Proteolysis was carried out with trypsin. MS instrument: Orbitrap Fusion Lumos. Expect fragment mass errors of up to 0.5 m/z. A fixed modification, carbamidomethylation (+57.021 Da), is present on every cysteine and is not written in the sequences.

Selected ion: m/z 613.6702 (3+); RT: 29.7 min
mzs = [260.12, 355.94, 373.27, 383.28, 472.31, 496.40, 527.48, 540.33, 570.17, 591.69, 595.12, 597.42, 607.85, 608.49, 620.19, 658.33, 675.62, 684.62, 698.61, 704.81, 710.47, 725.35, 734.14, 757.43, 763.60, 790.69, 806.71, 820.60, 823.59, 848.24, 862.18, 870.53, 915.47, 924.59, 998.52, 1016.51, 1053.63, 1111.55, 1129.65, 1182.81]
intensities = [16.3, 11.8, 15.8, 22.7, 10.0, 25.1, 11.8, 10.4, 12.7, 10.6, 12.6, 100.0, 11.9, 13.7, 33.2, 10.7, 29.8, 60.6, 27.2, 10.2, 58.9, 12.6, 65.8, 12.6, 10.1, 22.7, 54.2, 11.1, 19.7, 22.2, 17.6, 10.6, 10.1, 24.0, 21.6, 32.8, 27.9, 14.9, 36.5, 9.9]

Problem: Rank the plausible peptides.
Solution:
1) GSDLVEGKETLITLHAR, high, 99%

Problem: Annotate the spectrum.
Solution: {"597.42": "y5", "734.14": "y13++", "684.62": "y12++", "710.47": "y6", "1129.65": "b11", "620.19": "y11++", "1016.51": "b10", "675.62": "y12-H2O++", "1053.63": "y9", "496.40": "y4", "924.59": "y8", "790.69": "y14++", "383.28": "y3", "848.24": "y15++", "998.52": "b10-H2O", "823.59": "y7", "260.12": "b3", "373.27": "b4", "595.12": "y16+++", "607.85": "precursor-H2O+++", "355.94": "y6++", "527.48": "y9++", "658.33": "b7", "591.69": "y10++", "915.47": "b9", "472.31": "b5"}